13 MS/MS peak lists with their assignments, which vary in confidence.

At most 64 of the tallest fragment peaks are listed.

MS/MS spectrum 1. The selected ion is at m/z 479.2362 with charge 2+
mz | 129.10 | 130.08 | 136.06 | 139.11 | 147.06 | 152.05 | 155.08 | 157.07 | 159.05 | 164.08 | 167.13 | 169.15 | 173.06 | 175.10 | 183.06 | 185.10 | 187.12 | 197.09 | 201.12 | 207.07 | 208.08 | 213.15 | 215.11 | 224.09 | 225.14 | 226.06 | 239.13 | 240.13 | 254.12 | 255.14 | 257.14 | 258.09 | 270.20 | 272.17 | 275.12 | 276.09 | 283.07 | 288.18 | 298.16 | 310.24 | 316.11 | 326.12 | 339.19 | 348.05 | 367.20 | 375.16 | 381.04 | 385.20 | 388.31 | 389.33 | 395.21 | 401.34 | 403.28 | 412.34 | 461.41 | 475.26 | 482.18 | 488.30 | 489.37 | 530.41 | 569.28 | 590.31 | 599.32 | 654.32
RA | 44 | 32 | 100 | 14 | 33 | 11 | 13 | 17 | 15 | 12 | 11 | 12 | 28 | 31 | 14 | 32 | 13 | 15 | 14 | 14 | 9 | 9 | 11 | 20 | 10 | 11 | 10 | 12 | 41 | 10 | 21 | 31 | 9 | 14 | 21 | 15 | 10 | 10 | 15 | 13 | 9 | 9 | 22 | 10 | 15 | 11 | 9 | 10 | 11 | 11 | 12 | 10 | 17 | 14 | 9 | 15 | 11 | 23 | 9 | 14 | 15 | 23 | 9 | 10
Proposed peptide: unassigned

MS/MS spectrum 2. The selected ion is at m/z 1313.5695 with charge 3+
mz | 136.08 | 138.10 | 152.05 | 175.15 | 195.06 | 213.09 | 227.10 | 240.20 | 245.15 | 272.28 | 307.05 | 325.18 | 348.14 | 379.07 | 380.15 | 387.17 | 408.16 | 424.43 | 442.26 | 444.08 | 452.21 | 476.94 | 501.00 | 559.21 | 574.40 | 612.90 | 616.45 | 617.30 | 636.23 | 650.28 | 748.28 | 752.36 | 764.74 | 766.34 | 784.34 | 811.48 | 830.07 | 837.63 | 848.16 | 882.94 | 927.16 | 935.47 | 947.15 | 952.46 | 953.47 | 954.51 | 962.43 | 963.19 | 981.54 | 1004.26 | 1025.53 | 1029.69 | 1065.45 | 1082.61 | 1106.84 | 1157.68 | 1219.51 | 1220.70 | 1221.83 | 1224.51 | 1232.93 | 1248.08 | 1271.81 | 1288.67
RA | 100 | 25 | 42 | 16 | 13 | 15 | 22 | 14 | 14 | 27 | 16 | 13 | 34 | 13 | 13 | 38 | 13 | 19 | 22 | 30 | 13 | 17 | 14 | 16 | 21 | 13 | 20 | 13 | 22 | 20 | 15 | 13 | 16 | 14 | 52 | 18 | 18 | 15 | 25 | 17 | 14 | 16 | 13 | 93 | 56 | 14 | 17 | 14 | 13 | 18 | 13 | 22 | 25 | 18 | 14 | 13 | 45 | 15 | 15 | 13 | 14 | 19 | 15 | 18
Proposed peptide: unassigned

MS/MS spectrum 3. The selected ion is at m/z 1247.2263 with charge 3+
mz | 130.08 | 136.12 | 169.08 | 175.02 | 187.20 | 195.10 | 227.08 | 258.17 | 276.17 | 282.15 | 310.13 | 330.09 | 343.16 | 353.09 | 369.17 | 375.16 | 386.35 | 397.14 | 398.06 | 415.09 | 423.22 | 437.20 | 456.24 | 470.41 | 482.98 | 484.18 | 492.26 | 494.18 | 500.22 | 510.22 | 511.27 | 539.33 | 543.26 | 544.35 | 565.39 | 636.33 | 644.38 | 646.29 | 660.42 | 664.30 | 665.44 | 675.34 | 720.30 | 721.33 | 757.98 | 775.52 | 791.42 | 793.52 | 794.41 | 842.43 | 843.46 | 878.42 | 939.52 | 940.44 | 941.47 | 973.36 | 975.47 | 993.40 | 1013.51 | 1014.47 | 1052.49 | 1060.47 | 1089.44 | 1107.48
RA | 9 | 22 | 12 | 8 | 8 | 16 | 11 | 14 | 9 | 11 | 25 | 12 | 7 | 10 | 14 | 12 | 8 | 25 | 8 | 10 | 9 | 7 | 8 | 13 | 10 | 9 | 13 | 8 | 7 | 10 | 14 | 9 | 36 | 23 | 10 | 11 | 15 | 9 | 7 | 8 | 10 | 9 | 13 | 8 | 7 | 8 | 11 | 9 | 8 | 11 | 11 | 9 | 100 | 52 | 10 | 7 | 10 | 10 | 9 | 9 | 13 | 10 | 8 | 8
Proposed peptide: none found

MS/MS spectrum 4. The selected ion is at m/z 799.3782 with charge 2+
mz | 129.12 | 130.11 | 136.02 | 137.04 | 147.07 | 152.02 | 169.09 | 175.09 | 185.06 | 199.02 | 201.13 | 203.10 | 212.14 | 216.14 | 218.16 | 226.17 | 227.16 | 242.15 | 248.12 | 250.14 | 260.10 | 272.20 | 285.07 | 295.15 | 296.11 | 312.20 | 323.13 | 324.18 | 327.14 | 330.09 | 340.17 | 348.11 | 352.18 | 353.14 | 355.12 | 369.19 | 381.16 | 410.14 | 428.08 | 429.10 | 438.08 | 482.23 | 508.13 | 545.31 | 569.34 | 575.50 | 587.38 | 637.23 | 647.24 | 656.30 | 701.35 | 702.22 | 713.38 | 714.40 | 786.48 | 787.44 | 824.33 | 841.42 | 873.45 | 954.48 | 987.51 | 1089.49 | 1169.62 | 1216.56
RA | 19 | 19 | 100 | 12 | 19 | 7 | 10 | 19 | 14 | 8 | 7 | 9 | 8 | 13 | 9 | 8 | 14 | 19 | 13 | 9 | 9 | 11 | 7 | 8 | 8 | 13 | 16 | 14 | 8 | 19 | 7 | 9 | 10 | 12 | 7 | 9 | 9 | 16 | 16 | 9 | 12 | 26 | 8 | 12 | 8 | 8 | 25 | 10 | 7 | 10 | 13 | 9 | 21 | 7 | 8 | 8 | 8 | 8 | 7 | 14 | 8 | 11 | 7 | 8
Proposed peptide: TTGASQLQGS[+79.9663]PEITK (0.99)
Ions assigned: 147.07 y1 +K, 248.12 y2 +T, 587.38 y5 +PEI, 203.10 b2 +TT, 260.10 b3 +G, 787.44 b8, 129.12 y1-H2O, 130.11 y1-NH3, 569.34 y5-H2O, 656.30 y6-H3PO4, 713.38 y7-H3PO4, 841.42 y8-H3PO4, 954.48 y9-H3PO4, 1169.62 y11-H3PO4, 185.06 b2-H2O, 242.15 b3-H2O, 175.09 a2, 714.40 y7-H3PO4 13C

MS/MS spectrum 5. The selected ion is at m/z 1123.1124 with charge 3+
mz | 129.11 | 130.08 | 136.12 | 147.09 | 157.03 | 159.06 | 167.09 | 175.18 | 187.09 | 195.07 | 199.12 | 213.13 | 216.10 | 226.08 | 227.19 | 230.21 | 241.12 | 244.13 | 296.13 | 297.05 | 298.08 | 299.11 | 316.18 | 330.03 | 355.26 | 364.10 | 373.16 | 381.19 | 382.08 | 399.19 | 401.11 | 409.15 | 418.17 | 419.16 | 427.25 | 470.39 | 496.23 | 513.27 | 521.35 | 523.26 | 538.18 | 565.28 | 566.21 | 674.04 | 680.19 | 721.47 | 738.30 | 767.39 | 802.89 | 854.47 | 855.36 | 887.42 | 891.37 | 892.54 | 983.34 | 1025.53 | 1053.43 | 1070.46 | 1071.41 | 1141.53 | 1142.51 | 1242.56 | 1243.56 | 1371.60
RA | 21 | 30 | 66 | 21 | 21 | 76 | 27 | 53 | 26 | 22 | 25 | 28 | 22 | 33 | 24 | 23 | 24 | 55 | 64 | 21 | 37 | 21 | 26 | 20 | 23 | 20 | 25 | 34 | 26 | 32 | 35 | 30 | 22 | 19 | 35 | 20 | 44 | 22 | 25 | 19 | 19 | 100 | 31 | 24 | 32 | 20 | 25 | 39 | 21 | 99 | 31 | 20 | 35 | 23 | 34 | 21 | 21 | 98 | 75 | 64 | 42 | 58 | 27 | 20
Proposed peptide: TPDLSNQNS[+79.9663]SDQANEEWETASESSDFNER (0.35); else TPDLSNQNSS[+79.9663]DQANEEWETASESSDFNER (0.25); else TPDLS[+79.9663]NQNSSDQANEEWETASESSDFNER (0.25)
The peaks do not settle the modification site.
Ions assigned for the leading candidate: 175.18 y1 +R, 418.17 y3 +NE, 565.28 y4 +F, 680.19 y5 +D, 767.39 y6 +S, 854.47 y7 +S, 983.34 y8 +E, 1070.46 y9 +S, 1141.53 y10 +A, 1242.56 y11 +T, 1371.60 y12 +E, 199.12 b2 +TP, 427.25 b4 +DL, 1053.43 y9-NH3, 296.13 b3-H2O, 409.15 b4-H2O, 496.23 b5-H2O, 738.30 b7-H2O, 470.39 b9-H3PO4²⁺, 159.06 Imm-W, 566.21 y4 13C, 855.36 y7 13C, 1071.41 y9 13C, 1142.51 y10 13C, 1243.56 y11 13C

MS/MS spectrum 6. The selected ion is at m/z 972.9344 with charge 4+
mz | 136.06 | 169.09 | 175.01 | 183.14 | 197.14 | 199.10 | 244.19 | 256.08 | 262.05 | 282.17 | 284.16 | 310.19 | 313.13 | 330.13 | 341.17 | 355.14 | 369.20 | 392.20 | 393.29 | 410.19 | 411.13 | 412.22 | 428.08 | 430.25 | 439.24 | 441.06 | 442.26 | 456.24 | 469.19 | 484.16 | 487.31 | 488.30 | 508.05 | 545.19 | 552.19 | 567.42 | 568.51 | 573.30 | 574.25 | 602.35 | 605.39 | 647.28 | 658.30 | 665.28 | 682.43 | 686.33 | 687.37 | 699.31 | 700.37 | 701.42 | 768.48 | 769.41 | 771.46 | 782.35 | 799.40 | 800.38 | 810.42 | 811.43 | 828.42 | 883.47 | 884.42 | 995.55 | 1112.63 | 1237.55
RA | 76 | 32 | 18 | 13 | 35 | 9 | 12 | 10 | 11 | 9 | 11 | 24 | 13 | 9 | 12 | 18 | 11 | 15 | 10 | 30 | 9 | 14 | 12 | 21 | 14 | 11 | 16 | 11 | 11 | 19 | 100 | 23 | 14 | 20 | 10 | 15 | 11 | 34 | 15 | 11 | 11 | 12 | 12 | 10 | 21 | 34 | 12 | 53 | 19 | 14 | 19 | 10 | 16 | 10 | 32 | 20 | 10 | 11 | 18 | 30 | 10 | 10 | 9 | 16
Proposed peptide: no reliable match

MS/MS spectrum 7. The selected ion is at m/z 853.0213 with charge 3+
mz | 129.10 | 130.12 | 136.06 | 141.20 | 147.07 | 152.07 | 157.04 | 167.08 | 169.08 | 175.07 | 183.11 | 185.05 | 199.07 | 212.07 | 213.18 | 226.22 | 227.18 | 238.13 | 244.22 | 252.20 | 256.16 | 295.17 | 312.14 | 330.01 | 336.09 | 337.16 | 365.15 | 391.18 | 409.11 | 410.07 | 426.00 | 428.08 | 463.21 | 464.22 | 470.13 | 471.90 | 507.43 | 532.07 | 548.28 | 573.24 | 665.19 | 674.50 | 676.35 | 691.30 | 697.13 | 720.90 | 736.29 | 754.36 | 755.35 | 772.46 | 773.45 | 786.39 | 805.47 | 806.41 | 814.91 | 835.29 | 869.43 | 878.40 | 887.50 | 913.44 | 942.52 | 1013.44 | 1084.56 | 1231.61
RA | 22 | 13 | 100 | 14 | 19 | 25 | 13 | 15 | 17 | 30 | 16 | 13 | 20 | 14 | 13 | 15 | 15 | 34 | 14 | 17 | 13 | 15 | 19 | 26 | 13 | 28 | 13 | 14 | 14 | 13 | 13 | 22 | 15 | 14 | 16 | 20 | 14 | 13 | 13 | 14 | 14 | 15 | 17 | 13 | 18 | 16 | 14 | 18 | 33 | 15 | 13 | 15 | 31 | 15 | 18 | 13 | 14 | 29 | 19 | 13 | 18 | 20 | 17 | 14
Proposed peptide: unidentified

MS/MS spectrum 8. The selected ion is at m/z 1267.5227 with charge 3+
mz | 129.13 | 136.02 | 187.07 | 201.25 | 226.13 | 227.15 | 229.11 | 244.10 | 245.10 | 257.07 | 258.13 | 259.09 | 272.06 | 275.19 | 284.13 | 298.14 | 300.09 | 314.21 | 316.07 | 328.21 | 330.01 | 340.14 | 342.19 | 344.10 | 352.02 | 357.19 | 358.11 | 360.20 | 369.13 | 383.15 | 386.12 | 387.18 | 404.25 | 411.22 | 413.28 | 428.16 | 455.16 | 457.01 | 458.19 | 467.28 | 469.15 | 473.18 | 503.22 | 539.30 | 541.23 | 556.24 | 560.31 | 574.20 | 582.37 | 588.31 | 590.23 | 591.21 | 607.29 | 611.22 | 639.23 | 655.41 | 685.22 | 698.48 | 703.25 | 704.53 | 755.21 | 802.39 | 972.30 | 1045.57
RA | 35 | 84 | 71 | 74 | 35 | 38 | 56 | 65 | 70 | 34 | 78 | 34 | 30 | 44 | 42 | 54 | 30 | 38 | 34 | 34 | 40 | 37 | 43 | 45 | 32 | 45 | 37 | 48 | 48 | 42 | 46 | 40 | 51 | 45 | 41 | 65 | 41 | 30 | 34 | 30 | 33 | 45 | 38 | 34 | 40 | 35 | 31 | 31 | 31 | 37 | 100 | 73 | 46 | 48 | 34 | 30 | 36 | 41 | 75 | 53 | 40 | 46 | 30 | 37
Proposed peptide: not identified

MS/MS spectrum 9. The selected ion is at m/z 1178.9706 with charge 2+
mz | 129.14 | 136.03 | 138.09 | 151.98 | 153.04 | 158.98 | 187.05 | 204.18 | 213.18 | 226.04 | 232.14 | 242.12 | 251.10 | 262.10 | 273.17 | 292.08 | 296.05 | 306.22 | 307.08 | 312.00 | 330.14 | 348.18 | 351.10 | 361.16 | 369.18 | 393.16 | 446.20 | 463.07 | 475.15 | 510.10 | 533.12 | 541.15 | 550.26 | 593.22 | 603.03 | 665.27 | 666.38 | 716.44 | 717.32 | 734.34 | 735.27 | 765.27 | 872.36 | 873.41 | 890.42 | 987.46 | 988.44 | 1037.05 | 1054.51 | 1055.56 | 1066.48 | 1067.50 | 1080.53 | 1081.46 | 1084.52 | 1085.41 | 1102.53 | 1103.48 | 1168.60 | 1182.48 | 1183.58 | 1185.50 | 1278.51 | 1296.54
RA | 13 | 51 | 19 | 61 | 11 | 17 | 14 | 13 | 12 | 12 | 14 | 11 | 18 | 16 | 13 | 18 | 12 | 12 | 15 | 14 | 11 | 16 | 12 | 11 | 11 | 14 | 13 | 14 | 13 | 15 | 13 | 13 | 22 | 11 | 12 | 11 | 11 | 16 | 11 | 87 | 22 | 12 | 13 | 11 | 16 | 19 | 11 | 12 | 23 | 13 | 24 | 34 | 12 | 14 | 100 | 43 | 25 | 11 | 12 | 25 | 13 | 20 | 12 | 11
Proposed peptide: GSDYSWSYQTPPSS[+79.9663]PSSSNSR (0.75); else GSDYSWSYQTPPS[+79.9663]SPSSSNSR (0.10)
The peaks do not settle the modification site.
Ions assigned for the leading candidate: 262.10 y2 +SR, 463.07 y4 +SN, 550.26 y5 +S, 734.34 y7 +PS, 1085.41 y10 +PSS[+79.9663], 1182.48 y11 +P, 510.10 b5, 446.20 y4-NH3, 890.42 y9-H3PO4, 987.46 y10-H3PO4, 1084.52 y11-H3PO4, 1185.50 y12-H3PO4, 593.22 y12-H3PO4²⁺, 242.12 b3-H2O, 765.27 b7-H2O, 232.14 a3, 136.03 Imm-Y, 158.98 Imm-W, 735.27 y7 13C, 1183.58 y11 13C

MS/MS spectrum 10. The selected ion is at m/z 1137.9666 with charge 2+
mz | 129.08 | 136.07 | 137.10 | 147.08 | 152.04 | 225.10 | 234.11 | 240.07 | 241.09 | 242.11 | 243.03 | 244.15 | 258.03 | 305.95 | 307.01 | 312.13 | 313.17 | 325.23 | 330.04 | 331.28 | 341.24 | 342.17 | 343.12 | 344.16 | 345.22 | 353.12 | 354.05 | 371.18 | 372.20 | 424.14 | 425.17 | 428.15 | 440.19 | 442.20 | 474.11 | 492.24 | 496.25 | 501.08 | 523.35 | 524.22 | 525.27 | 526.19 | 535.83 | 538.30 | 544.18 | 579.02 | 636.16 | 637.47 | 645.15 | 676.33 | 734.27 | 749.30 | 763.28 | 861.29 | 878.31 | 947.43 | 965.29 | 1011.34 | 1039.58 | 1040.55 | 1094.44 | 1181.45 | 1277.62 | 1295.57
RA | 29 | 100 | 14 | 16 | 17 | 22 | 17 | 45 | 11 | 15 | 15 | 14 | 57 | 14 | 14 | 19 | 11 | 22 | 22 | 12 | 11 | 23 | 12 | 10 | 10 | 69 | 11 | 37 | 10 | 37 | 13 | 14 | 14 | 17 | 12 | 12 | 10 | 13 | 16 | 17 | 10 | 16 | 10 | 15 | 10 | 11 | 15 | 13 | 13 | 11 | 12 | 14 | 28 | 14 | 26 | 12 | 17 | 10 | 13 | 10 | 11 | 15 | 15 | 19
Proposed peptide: EQLAVNQVNSESDS[+79.9663]DSEESK (0.70); else EQLAVNQVNSESDSDS[+79.9663]EESK (0.30)
The peaks do not settle the modification site.
Ions assigned for the leading candidate: 147.08 y1 +K, 234.11 y2 +S, 492.24 y4 +EE, 861.29 y7 +S[+79.9663]DS, 258.03 b2 +EQ, 371.18 b3 +L, 442.20 b4 +A, 129.08 y1-H2O, 763.28 y7-H3PO4, 878.31 y8-H3PO4, 965.29 y9-H3PO4, 1094.44 y10-H3PO4, 1181.45 y11-H3PO4, 240.07 b2-H2O, 353.12 b3-H2O, 424.14 b4-H2O, 523.35 b5-H2O, 524.22 b5-NH3, 372.20 b3 13C

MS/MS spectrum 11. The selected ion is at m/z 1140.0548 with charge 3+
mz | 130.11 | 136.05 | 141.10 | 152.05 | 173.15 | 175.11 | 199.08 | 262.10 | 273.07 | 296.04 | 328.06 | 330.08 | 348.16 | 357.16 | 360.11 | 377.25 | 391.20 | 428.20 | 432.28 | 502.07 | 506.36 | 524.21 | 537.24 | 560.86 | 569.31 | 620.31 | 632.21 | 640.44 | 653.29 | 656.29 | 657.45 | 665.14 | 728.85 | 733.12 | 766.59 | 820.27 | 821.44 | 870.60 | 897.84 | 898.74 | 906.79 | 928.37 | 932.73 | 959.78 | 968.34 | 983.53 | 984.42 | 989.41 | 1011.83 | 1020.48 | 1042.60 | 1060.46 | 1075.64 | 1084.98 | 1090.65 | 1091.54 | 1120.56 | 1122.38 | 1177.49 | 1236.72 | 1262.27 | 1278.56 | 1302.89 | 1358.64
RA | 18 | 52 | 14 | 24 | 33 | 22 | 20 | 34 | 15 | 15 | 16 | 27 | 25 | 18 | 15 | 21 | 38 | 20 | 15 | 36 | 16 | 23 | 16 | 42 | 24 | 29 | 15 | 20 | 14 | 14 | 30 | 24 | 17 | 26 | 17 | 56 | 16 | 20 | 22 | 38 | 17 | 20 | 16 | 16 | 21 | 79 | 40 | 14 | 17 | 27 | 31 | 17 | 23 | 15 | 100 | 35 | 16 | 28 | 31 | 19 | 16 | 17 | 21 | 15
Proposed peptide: GT[+79.9663]DTES[+79.9663]SGEEKDS[+79.9663]DSMEDTGHYSINDESR (0.25); else GT[+79.9663]DTESS[+79.9663]GEEKDS[+79.9663]DSMEDTGHYSINDESR (0.15); else GTDT[+79.9663]ES[+79.9663]SGEEKDS[+79.9663]DSMEDTGHYSINDESR (0.15); else GTDTES[+79.9663]S[+79.9663]GEEKDS[+79.9663]DSMEDTGHYSINDESR (0.10)
The peaks do not settle the modification site.
Ions assigned for the leading candidate: 175.11 y1 +R, 262.10 y2 +S, 391.20 y3 +E, 506.36 y4 +D, 620.31 y5 +N, 820.27 y7 +SI, 983.53 y8 +Y, 1120.56 y9 +H, 560.86 y9²⁺, 1177.49 y10 +G, 1278.56 y11 +T, 928.37 y16²⁺, 1011.83 y17²⁺ +S[+79.9663], 1262.27 y21²⁺, 141.10 b2-H3PO4, 357.16 b4-H3PO4, 653.29 b6-H3PO4, 1020.48 y18-H3PO4²⁺ or b27-H3PO4³⁺, 136.05 Imm-Y, 821.44 y7 13C, 984.42 y8 13C

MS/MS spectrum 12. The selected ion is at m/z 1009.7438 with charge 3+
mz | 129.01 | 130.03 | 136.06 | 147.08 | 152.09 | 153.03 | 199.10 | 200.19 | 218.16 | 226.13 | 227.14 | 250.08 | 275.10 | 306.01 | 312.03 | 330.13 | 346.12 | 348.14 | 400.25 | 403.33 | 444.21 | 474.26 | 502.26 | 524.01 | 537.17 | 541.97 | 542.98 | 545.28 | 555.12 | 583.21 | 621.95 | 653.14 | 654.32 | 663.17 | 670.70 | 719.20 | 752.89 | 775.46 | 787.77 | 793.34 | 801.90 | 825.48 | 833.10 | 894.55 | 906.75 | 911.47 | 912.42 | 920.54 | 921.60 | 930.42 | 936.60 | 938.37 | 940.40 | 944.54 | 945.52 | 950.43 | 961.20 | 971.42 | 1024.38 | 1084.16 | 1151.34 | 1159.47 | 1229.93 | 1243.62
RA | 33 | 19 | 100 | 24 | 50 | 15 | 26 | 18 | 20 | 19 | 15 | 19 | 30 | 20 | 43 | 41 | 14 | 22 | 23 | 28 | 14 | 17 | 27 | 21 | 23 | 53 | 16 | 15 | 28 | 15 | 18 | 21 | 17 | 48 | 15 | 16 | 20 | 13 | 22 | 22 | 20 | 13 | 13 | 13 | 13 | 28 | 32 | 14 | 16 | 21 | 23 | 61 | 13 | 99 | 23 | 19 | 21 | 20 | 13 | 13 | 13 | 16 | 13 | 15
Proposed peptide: none found

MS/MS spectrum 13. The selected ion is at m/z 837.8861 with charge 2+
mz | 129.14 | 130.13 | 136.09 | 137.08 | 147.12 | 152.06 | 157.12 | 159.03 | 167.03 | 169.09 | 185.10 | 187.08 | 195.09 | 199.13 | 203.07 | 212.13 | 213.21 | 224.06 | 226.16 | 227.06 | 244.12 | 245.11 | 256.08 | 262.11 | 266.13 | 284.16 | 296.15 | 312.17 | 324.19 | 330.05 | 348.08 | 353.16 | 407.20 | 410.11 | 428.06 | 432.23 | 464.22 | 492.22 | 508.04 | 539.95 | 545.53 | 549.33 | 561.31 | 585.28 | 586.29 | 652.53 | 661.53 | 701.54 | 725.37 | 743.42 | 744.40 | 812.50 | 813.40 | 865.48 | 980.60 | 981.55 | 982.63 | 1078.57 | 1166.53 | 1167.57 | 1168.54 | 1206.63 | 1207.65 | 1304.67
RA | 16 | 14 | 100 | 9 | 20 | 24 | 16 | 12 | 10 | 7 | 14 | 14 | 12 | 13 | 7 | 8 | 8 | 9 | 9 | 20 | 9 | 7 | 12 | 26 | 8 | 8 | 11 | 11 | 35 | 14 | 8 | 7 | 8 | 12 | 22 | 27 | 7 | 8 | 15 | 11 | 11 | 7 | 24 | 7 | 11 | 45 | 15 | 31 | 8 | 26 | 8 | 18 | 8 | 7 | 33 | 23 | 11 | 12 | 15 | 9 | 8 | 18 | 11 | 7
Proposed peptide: DASPPEPAS[+79.9663]PTIGLDK (0.98)
Ions assigned: 147.12 y1 +K, 262.11 y2 +D, 432.23 y4 +GL, 743.42 y7 +PTI, 1078.57 y10 +PAS[+79.9663], 539.95 y10²⁺, 1304.67 y12 +PE, 701.54 y13²⁺ +P, 187.08 b2 +DA, 129.14 y1-H2O, 244.12 y2-H2O, 725.37 y7-H2O, 812.50 y8-H3PO4, 407.20 y8-H3PO4²⁺, 980.60 y10-H3PO4, 1206.63 y12-H3PO4, 652.53 y13-H3PO4²⁺, 169.09 b2-H2O, 256.08 b3-H2O, 353.16 b4-H2O, 159.03 a2, 744.40 y7 13C, 813.40 y8-H3PO4 13C

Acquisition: Source species: Mus musculus. MS instrument: Orbitrap Fusion Lumos. Low-resolution MS/MS; allow 0.5 m/z on fragment masses.